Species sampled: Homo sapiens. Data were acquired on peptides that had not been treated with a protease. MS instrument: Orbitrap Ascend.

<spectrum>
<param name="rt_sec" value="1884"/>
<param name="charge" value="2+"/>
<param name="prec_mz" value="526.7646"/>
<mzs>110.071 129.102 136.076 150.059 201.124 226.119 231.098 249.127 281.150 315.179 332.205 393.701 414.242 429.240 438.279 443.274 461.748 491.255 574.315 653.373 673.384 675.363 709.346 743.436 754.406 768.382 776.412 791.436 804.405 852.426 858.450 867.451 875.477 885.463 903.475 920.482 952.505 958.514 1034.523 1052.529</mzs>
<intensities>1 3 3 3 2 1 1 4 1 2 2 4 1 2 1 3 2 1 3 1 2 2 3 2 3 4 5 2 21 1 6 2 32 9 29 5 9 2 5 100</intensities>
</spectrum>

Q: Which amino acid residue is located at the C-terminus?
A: The residue is methionine (M).

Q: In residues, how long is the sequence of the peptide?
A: 9 amino acid residues.

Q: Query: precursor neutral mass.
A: (m/z − 1.00728) × 2 = 1051.515 Da.

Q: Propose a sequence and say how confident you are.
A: RSAKMTEVM
Estimated probability: 99%
Could also be: none found

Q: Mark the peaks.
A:
150.059,y1
249.127,y2
315.179,b3
393.701,b7-18^2
443.274,b4
574.315,b5
675.363,b6
776.412,a7
804.405,b7
875.477,a8
885.463,b8-18
903.475,b8
1052.529,precursor

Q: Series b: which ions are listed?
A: b3, b4, b5, b6, b7 and b8.